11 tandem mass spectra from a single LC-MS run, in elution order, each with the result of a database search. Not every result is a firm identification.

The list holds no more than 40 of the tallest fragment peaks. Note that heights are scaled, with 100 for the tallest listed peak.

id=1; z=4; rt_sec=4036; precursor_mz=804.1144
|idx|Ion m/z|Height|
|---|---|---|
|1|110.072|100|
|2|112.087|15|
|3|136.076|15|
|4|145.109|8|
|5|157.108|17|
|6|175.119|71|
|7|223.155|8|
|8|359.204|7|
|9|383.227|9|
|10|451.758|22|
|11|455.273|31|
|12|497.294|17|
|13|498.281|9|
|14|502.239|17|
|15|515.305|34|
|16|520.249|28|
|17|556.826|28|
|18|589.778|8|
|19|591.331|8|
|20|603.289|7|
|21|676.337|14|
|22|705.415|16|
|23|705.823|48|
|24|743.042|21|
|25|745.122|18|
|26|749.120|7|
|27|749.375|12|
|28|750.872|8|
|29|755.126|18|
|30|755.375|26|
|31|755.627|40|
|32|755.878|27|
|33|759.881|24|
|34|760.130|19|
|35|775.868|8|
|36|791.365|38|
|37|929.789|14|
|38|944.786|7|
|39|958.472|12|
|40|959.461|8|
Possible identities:
1. (itraq4)-SGSGSVGN(deam)GS(ph)S(ph)RYSPSQNSPIHHIPSRR - toss-up, 40%
2. (itraq4)-SGSGSVGNGSSRYS(ph)PSQNS(ph)PIHHIPSRR isolated at M+1 - long shot, 25%
3. (itraq4)-SGSGSVGNGSSRYSPS(ph)QNS(ph)PIHHIPSRR isolated at M+1 - long shot, 10%
4. (itraq4)-SGSGSVGNGSSRY(ph)SPSQNS(ph)PIHHIPSRR isolated at M+1 - long shot, 5%
Precursor neutral mass: 3212.428 Da
Interpreted peaks (best match): y1 = 175.119, y4 = 515.305, y6(2+) = 383.227, y7(2+) = 451.758, y9(2+) = 556.826, b5 = 520.249, b7 = 676.337, b8 = 791.365, y1-H2O = 157.108, y4-H2O = 497.294, y4-NH3 = 498.281, y10-H2O(2+) = 591.331, b5-H2O = 502.239, immonium H = 110.072, immonium R-NH3 = 112.087, immonium Y = 136.076, whole tag = 145.109

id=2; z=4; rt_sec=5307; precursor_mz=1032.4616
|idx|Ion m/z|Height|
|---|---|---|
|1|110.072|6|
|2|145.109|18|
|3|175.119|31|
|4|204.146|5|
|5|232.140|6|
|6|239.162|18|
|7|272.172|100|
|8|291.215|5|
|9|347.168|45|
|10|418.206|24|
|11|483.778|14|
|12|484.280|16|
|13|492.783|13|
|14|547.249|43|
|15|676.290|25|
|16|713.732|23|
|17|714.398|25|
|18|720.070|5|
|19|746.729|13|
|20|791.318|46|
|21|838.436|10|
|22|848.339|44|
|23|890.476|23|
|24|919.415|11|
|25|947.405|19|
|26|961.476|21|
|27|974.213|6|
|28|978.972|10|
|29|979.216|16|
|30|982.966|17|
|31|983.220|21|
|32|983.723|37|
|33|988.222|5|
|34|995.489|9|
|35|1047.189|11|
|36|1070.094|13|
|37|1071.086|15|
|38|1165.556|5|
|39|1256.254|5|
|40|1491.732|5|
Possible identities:
1. (itraq4)-SDAEEDGVTGS(ph)QDEEDSK(itraq4)PK(itraq4)AEEDEILNRS(ph)PR isolated at M+2 - toss-up, 60%
2. (itraq4)-SDAEEDGVT(ph)GSQDEEDSK(itraq4)PK(itraq4)AEEDEILNRS(ph)PR isolated at M+2 - long shot, 25%
3. (itraq4)-SDAEEDGVTGSQDEEDS(ph)K(itraq4)PK(itraq4)AEEDEILNRS(ph)PR isolated at M+2 - long shot, 5%
Same sequence; the site is what is uncertain.
Precursor neutral mass: 4125.817 Da (M+2 peak)
Interpreted peaks (best match): y1 = 175.119, y2 = 272.172, b1 = 232.140, b2 = 347.168, b3 = 418.206, b4 = 547.249, b5 = 676.290, b6 = 791.318, b7 = 848.339, b8 = 947.405, y8-H3PO4(2+) = 483.778, y14-H3PO4(2+) = 890.476, y16-H3PO4(2+) = 1070.094, a1 = 204.146, a8 = 919.415, whole tag = 145.109, y8-H3PO4(2+) 13C = 484.280

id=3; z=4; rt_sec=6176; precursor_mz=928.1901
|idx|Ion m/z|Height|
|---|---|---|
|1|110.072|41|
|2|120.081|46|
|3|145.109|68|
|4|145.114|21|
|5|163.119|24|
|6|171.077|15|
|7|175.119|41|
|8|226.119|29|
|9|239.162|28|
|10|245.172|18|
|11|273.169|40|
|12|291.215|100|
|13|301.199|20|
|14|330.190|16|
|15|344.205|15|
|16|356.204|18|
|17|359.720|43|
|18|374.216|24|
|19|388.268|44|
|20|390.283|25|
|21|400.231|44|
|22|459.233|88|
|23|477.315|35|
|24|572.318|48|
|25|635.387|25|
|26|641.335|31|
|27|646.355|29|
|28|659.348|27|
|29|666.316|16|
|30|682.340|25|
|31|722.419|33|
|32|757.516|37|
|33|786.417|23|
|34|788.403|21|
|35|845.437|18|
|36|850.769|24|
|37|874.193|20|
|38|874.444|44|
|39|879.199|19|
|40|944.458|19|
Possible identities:
1. (itraq4)-QADLSFS(ph)S(ph)PVEMK(itraq4)NEK(itraq4)SEEEQSSASVK(itraq4) isolated at M+2 - toss-up, 50%
2. (itraq4)-QADLSFSS(ph)PVEMK(itraq4)NEK(itraq4)S(ph)EEEQSSASVK(itraq4) isolated at M+2 - long shot, 20%
3. (itraq4)-QADLS(ph)FSS(ph)PVEMK(itraq4)NEK(itraq4)SEEEQSSASVK(itraq4) isolated at M+2 - long shot, 5%
Same sequence; the site is what is uncertain.
Precursor neutral mass: 3708.731 Da (M+2 peak)
Interpreted peaks (best match): y1 = 291.215, y2 = 390.283, y3 = 477.315, y3(2+) = 239.162, y5 = 635.387, y6 = 722.419, b1 = 273.169, b2 = 344.205, b3 = 459.233, b4 = 572.318, b5 = 659.348, b5-H2O = 641.335, b6-H2O = 788.403, a1 = 245.172, immonium F = 120.081, whole tag = 145.109

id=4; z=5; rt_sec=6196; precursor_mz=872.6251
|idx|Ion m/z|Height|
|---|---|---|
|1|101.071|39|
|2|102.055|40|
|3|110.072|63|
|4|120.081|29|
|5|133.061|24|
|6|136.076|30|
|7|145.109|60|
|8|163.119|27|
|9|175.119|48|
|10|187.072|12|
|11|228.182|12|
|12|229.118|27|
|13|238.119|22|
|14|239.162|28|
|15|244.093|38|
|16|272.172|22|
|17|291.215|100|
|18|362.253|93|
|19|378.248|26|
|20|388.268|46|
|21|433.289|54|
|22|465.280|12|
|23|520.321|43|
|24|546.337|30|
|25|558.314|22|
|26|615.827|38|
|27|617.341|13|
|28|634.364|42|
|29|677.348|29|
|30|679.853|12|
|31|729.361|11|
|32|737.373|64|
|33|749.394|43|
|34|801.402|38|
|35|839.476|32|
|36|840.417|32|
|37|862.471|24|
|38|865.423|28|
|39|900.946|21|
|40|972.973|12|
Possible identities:
1. (itraq4)-HK(itraq4)FQSQADQDQQASGLQS(ph)PPSRDLS(ph)PTLLDNSAAK(itraq4) isolated at M+1 - toss-up, 45%
2. (itraq4)-HK(itraq4)FQSQADQDQQASGLQS(ph)PPS(ph)RDLSPTLLDNSAAK(itraq4) isolated at M+1 - long shot, 10%
3. (itraq4)-HK(itraq4)FQSQADQDQQASGLQSPPS(ph)RDLS(ph)PTLLDNSAAK(itraq4) isolated at M+1 - long shot, 10%
4. (itraq4)-HK(itraq4)FQSQADQDQQASGLQS(ph)PPSRDLSPT(ph)LLDNSAAK(itraq4) isolated at M+1 - long shot, 10%
Same sequence; the site is what is uncertain.
Precursor neutral mass: 4358.089 Da (M+1 peak)
Interpreted peaks (best match): y1 = 291.215, y2 = 362.253, y3 = 433.289, y4 = 520.321, y5 = 634.364, y6 = 749.394, y7 = 862.471, b7(2+) = 558.314, b8(2+) = 615.827, b9(2+) = 679.853, b10(2+) = 737.373, b11(2+) = 801.402, b12(2+) = 865.423, b13(2+) = 900.946, b15(2+) = 972.973, b17(3+) = 729.361, y5-NH3 = 617.341, AD internal = 187.072, DL internal = 229.118, DQ internal = 244.093, immonium Q = 101.071, immonium H = 110.072, immonium F = 120.081, whole tag = 145.109

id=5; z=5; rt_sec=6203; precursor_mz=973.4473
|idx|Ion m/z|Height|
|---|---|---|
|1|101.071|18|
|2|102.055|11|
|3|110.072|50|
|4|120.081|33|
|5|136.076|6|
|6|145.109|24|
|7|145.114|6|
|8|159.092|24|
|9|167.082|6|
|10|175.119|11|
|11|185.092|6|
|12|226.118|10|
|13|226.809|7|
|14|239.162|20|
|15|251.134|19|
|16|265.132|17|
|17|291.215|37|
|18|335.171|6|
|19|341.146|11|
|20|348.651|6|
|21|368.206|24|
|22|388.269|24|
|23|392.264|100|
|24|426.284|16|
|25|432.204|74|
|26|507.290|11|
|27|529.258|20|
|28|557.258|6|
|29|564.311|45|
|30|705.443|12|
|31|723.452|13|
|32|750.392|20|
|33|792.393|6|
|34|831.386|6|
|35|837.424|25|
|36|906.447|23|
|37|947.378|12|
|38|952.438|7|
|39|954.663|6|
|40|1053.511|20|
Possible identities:
1. (itraq4)-M(ox)AS(ph)PPPSGPPSAAHTPFHQSPVEEK(itraq4)SEPQDFQEDSWGDTK(itraq4) isolated at M+2 - toss-up, 50%
Precursor neutral mass: 4862.200 Da (M+2 peak)
Interpreted peaks: y1 = 291.215, y2 = 392.264, y3 = 507.290, y4 = 564.311, y5 = 750.392, y6 = 837.424, b3-H3PO4 = 432.204, b4-H3PO4 = 529.258, b8-H2O = 947.378, PS-H2O internal = 167.082, PS internal = 185.092, PQ internal = 226.118, PQD internal = 341.146, immonium Q = 101.071, immonium E = 102.055, immonium H = 110.072, immonium F = 120.081, immonium W = 159.092, whole tag = 145.109

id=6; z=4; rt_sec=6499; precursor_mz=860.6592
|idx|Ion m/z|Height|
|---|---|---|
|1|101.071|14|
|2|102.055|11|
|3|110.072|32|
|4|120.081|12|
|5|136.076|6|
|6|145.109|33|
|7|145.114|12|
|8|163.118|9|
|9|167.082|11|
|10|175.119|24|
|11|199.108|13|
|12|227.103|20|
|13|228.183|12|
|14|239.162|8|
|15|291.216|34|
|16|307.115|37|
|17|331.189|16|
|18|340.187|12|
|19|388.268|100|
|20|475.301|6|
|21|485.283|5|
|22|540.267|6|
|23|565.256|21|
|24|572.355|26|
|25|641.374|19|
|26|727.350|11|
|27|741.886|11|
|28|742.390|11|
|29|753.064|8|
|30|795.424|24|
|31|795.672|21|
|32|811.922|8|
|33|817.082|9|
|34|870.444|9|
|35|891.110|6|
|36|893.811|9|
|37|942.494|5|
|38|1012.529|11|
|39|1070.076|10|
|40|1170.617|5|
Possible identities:
1. (itraq4)-WSM(ox)PELAEVEENK(itraq4)K(itraq4)MS(ph)QPGS(ph)PSPK(itraq4) isolated at M+1 - toss-up, 60%
2. (itraq4)-WSM(ox)PELAEVEEN(deam)K(itraq4)K(itraq4)MS(ph)QPGS(ph)PSPK(itraq4) - long shot, 20%
A deamidated peptide is hard to tell from a heavier isotope of the unmodified one.
Precursor neutral mass: 3438.608 Da (M+1 peak)
Interpreted peaks (best match): y1 = 291.216, y2 = 388.268, y3 = 475.301, y4 = 572.355, b1 = 331.189, b3 = 565.256, y5-H3PO4 = 641.374, b5-CH4SO = 727.350, PEL internal = 340.187, PELAE internal = 540.267, immonium Q = 101.071, immonium E = 102.055, whole tag = 145.109

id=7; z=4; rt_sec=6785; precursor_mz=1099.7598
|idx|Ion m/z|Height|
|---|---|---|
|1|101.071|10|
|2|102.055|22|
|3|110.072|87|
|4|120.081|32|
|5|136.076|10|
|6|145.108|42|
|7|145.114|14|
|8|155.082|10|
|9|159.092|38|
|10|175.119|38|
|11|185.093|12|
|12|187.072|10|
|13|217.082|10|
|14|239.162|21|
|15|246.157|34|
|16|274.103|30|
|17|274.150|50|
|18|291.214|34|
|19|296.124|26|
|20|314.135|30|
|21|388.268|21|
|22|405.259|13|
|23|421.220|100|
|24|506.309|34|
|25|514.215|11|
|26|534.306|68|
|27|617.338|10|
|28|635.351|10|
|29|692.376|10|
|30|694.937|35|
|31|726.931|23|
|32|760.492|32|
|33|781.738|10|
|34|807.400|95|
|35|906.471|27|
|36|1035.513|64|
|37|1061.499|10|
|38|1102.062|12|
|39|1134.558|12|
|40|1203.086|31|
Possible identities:
1. (itraq4)-EFITGDVEPTDAESAWHS(ph)EN(deam)EEEDK(itraq4)LAGDM(ox)K(itraq4)NK(itraq4) isolated at M+1 - toss-up, 50%
2. (itraq4)-EFITGDVEPTDAES(ph)AWHSENEEEDK(itraq4)LAGDM(ox)K(itraq4)NK(itraq4) isolated at M+2 - long shot, 15%
3. (itraq4)-EFITGDVEPTDAESAWHS(ph)ENEEEDK(itraq4)LAGDM(ox)K(itraq4)NK(itraq4) isolated at M+2 - long shot, 15%
4. (itraq4)-EFITGDVEPT(ph)DAESAWHSENEEEDK(itraq4)LAGDM(ox)K(itraq4)NK(itraq4) isolated at M+2 - long shot, 10%
Precursor neutral mass: 4395.010 Da (M+1 peak)
Interpreted peaks (best match): y1 = 291.214, y2 = 405.259, y9(2+) = 726.931, b1 = 274.150, b2 = 421.220, b3 = 534.306, b4 = 635.351, b5 = 692.376, b6 = 807.400, b7 = 906.471, b8 = 1035.513, y4-CH4SO = 760.492, y9-CH4SO(2+) = 694.937, y16-H3PO4(2+) = 1134.558, y17-H3PO4(2+) = 1203.086, b4-H2O = 617.338, a1 = 246.157, a3 = 506.309, DA internal = 187.072, TD internal = 217.082, TGD internal = 274.103, PTD-H2O internal = 296.124, PTD internal = 314.135, PTDAE internal = 514.215, immonium E = 102.055, immonium H = 110.072, immonium F = 120.081, immonium W = 159.092, whole tag = 145.108

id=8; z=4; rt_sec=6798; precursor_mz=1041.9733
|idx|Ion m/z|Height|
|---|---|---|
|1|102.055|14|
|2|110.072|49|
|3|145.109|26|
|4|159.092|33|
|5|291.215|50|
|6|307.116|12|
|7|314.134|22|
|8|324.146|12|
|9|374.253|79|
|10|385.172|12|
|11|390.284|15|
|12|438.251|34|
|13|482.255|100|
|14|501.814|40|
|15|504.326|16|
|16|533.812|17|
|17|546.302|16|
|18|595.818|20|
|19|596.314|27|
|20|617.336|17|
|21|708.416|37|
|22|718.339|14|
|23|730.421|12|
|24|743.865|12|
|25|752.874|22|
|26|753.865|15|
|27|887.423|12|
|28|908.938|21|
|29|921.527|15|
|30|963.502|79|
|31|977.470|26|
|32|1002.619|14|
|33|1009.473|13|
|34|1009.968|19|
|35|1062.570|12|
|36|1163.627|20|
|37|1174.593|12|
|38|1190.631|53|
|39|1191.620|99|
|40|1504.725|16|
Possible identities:
1. (itraq4)-REFITGDVEPTDAES(ph)AWHSENEEEDK(itraq4)LAGDM(ox)K(itraq4) isolated at M+1 - likely, 65%
2. (itraq4)-REFITGDVEPTDAESAWHS(ph)ENEEEDK(itraq4)LAGDM(ox)K(itraq4) isolated at M+1 - long shot, 20%
Same sequence; the site is what is uncertain.
Precursor neutral mass: 4163.864 Da (M+1 peak)
Interpreted peaks (best match): y1 = 291.215, y2 = 438.251, y7(2+) = 533.812, b7 = 963.502, b7(2+) = 482.255, b8 = 1062.570, b9 = 1191.620, b9(2+) = 596.314, b12(2+) = 752.874, y2-CH4SO = 374.253, y4-CH4SO = 546.302, y5-CH4SO = 617.336, y6-CH4SO = 730.421, y7-CH4SO = 1002.619, y7-CH4SO(2+) = 501.814, y8-H2O = 1163.627, y15-H2O(2+) = 1009.473, y15-NH3(2+) = 1009.968, b9-NH3 = 1174.593, b12-H2O(2+) = 743.865, b15-H3PO4(2+) = 887.423, PTD internal = 314.134, WH internal = 324.146, PTDA internal = 385.172, immonium E = 102.055, immonium H = 110.072, immonium W = 159.092, whole tag = 145.109

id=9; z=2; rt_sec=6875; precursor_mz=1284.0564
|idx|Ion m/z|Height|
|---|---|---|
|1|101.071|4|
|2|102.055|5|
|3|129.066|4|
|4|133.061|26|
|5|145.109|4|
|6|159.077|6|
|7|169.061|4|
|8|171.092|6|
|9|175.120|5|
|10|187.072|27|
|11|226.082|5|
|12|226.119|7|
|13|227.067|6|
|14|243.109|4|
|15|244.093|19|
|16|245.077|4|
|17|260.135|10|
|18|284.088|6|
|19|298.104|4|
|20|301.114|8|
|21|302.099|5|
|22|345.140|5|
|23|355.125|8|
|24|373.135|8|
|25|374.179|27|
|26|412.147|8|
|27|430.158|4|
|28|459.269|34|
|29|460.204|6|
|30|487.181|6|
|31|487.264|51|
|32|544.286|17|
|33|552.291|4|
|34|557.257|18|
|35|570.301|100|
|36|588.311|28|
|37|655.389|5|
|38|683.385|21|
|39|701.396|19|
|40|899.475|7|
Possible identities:
1. (itraq4)-DNLTLWTS(ph)DM(ox)QGDGEEQNK(itraq4) isolated at M+2 - long shot, 25%
2. (itraq4)-DNLTLWT(ph)SDM(ox)QGDGEEQNK(itraq4) isolated at M+2 - long shot, 25%
Same sequence; the site is what is uncertain.
Precursor neutral mass: 2566.098 Da (M+2 peak)
Interpreted peaks (best match): b1 = 260.135, b2 = 374.179, b3 = 487.264, b4 = 588.311, b5 = 701.396, b4-H2O = 570.301, b5-H2O = 683.385, a3 = 459.269, GE-CO internal = 159.077, GE-H2O internal = 169.061, GE internal = 187.072, QN internal = 243.109, DGE-H2O internal = 284.088, QGD internal = 301.114, DGE internal = 302.099, immonium Q = 101.071, immonium E = 102.055, whole tag = 145.109

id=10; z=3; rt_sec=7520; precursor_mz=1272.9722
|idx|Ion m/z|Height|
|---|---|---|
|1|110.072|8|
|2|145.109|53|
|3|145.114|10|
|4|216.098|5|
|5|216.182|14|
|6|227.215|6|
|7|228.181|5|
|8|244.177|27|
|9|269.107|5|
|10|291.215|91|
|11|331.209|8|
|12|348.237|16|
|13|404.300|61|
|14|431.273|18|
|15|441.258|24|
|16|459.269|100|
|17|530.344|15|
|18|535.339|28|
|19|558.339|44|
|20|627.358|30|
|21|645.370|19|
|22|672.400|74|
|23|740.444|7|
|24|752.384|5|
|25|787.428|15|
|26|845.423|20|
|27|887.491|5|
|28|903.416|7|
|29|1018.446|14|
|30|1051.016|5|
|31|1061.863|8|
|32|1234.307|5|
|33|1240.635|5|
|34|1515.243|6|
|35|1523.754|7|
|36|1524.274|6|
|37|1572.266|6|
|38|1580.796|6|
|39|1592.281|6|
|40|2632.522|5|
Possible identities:
1. (itraq4)-VSQVSLES(ph)LEK(itraq4)EN(deam)VQSPRYLEEDDHMIK(itraq4) isolated at M+1 - long shot, 30%
2. (itraq4)-VSQVSLESLEK(itraq4)ENVQS(ph)PRYLEEDDHMIK(itraq4) isolated at M+2 - long shot, 25%
3. (itraq4)-VSQVSLES(ph)LEK(itraq4)ENVQSPRYLEEDDHMIK(itraq4) isolated at M+2 - long shot, 20%
4. (itraq4)-VSQVSLES(ph)LEK(itraq4)ENVQ(deam)SPRYLEEDDHMIK(itraq4) isolated at M+1 - long shot, 15%
Precursor neutral mass: 3815.895 Da (M+1 peak)
Interpreted peaks (best match): y1 = 291.215, y2 = 404.300, y3 = 535.339, y4 = 672.400, y5 = 787.428, y12(2+) = 845.423, b1 = 244.177, b2 = 331.209, b3 = 459.269, b4 = 558.339, b5 = 645.370, b7 = 887.491, b23(2+) = 1515.243, y16-H2O(2+) = 1051.016, y24-H3PO4(2+) = 1580.796, b3-H2O = 441.258, b5-H2O = 627.358, b6-H2O = 740.444, b24-H3PO4(2+) = 1523.754, b25-H3PO4(2+) = 1592.281, a1 = 216.182, a3 = 431.273, a4 = 530.344, SQ internal = 216.098, HM internal = 269.107, immonium H = 110.072, whole tag = 145.109

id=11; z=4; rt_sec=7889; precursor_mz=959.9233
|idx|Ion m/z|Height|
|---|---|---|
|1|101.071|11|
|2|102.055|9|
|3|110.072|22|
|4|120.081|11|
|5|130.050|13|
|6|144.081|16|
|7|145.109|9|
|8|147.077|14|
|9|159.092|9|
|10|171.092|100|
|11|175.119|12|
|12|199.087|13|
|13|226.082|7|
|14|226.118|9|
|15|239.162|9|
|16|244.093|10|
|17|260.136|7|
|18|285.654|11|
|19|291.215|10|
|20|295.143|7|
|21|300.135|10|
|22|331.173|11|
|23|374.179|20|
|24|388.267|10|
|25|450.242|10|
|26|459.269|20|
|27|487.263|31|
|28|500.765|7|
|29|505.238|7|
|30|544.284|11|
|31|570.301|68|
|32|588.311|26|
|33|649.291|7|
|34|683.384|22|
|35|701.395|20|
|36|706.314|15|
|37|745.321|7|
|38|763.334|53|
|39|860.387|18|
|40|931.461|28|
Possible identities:
1. (itraq4)-DNLTLWT(ph)SDM(ox)QGDGEEQNK(itraq4)EALQDVEDENQ isolated at M+1 - long shot, 25%
2. (itraq4)-DNLTLWTS(ph)DM(ox)QGDGEEQNK(itraq4)EALQDVEDENQ isolated at M+1 - long shot, 25%
Same sequence; the site is what is uncertain.
Precursor neutral mass: 3835.664 Da (M+1 peak)
Interpreted peaks (best match): y1 = 147.077, b1 = 260.136, b2 = 374.179, b3 = 487.263, b4 = 588.311, b5 = 701.395, y1-NH3 = 130.050, y2-NH3 = 244.093, b4-H2O = 570.301, b5-H2O = 683.384, a3 = 459.269, immonium Q = 101.071, immonium E = 102.055, immonium W = 159.092, whole tag = 145.109

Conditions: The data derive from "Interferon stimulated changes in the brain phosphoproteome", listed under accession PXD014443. The sample comes from Mus musculus. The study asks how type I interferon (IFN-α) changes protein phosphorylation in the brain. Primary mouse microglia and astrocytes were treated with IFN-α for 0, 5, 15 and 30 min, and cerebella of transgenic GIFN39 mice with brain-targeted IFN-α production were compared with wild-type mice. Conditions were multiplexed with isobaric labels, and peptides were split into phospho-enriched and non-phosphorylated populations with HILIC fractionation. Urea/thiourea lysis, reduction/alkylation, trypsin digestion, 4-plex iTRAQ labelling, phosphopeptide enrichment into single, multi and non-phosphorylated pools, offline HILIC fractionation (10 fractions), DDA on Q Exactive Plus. Cleaved with trypsin.